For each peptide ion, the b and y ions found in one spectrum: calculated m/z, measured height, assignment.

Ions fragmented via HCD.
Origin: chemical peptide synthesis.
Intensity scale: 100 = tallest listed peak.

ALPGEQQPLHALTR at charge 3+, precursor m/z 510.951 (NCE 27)
185.1284   11 = b2
299.1770   7 = y5(2+)
404.2454   4 = y7(2+)
460.2878   11 = y4
596.8253   4 = y10(2+)
597.3467   11 = y5
625.3360   30 = y11(2+)
673.8624   100 = y12(2+)
807.4835   11 = y7

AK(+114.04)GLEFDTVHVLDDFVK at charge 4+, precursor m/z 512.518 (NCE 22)
147.1128   2 = y1
242.6475   7 = b4(2+)
307.1689   22 = b5(2+)
314.1823   6 = b2
371.2037   6 = b3
380.7030   4 = b6(2+)
393.2496   2 = y3
429.8908   2 = y11(3+)
438.2165   5 = b7(2+)
478.9136   34 = y12(3+)
484.2878   22 = b4
486.7611   8 = y8(2+)
488.7404   1 = b8(2+)
521.9279   2 = y13(3+)
536.2953   10 = y9(2+)
552.2739   2 = b14(3+)
559.6225   1 = y14(3+)
578.6297   2 = y15(3+)
586.8192   34 = y10(2+)
606.8040   1 = b10(2+)
613.3304   46 = b5
623.3035   3 = y5
644.3326   91 = y11(2+)
659.3423   5 = y16(3+)
717.8668   100 = y12(2+)
736.3876   5 = y6
760.3988   2 = b6
782.3881   46 = y13(2+)
835.4560   4 = y7
867.4409   2 = y15(2+)
972.5149   3 = y8

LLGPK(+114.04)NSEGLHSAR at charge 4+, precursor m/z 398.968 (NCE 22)
227.1754   10 = b2
235.6271   4 = y4(2+)
284.1969   2 = b3
312.1974   1 = b5(2+)
320.6799   6 = y6(2+)
333.1881   4 = y3
385.2012   4 = y7(2+)
404.8742   1 = y10(3+)
428.7172   12 = y8(2+)
437.2251   25 = y11(3+)
456.2322   100 = y12(3+)
470.2470   5 = y4
485.7387   12 = y9(2+)
493.9269   35 = y13(3+)
606.8076   2 = y10(2+)
640.3525   3 = y6
655.3340   2 = y11(2+)
683.8447   1 = y12(2+)

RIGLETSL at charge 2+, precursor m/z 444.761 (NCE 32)
132.1019   65 = y1
219.1339   57 = y2
270.1924   4 = b2
320.1816   2 = y3
327.2139   9 = b3
335.6978   3 = b6(2+)
440.2980   59 = b4
569.3406   100 = b5
670.3882   51 = b6
757.4203   49 = b7

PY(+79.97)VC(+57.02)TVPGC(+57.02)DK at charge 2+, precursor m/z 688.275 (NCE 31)
147.1128   5 = y1
262.1397   7 = y2
341.0897   38 = b2
422.1704   6 = y3
440.1581   32 = b3
479.1919   8 = y4
576.2446   100 = y5
600.1888   12 = b4
675.3130   8 = y6
701.2365   8 = b5
776.3607   7 = y7
800.3049   12 = b6
936.3914   13 = y8
1035.4598   15 = y9
1278.4894   6 = y10

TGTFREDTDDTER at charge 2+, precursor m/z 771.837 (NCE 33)
175.1190   67 = y1
260.1241   7 = b3
405.2092   100 = y3
520.2361   67 = y4
736.3108   53 = y6
807.3632   53 = b7
851.3377   20 = y7
980.3803   27 = y8
1023.4378   53 = b9
1138.4647   80 = b10
1239.5125   7 = b11
1368.5551   20 = b12

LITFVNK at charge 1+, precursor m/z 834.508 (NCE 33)
147.1128   13 = y1
227.1754   67 = b2
261.1557   100 = y2
328.2231   90 = b3
360.2242   65 = y3
475.2915   29 = b4
507.2926   46 = y4
574.3599   14 = b5
608.3402   63 = y5
688.4028   6 = b6
721.4243   7 = y6

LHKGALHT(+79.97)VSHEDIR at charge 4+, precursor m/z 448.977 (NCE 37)
127.0866   2 = b3(3+)
175.1190   21 = y1
251.1503   31 = b2
288.2030   100 = y2
335.1694   8 = y5(2+)
378.6854   7 = y6(2+)
391.8398   3 = y9(3+)
403.2299   16 = y3
469.7340   8 = b8(2+)
507.3038   10 = b5
532.2725   21 = y4
669.3315   9 = y5
756.3635   18 = y6
855.4319   7 = y7
938.4608   9 = b8

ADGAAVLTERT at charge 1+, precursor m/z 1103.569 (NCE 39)
120.0655   2 = y1
187.0713   11 = b2
244.0928   67 = b3
276.1666   36 = y2
315.1299   100 = b4
386.1670   85 = b5
405.2092   13 = y3
485.2354   30 = b6
506.2569   9 = y4
598.3195   2 = b7
619.3409   6 = y5
699.3672   1 = b8
718.4094   3 = y6
789.4465   3 = y7
860.4836   2 = y8
917.5051   65 = y9
984.5109   10 = b10

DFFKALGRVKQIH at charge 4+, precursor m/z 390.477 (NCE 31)
156.0768   93 = y1
263.1026   7 = b2
269.1608   11 = y2
317.5347   3 = y8(3+)
341.2137   4 = y9(3+)
383.9120   11 = y10(3+)
390.7456   2 = y6(2+)
397.2194   2 = y3
419.2563   38 = y7(2+)
432.9348   28 = y11(3+)
475.7983   30 = y8(2+)
481.9576   7 = y12(3+)
511.3169   100 = y9(2+)
525.3143   2 = y4
575.3644   31 = y10(2+)
609.3031   3 = b5
624.3828   1 = y5
648.8986   4 = y11(2+)
837.5054   2 = y7
950.5894   2 = y8
1021.6265   1 = y9

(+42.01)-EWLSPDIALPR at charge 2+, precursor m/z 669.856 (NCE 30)
175.1190   3 = y1
272.1717   29 = y2
358.1397   79 = b2
385.2558   7 = y3
391.2320   9 = y7(2+)
434.7480   4 = y8(2+)
456.2929   10 = y4
471.2238   31 = b3
558.2559   13 = b4
569.3770   19 = y5
684.4039   5 = y6
781.4567   100 = y7
868.4887   99 = y8
981.5728   23 = y9
1167.6521   2 = y10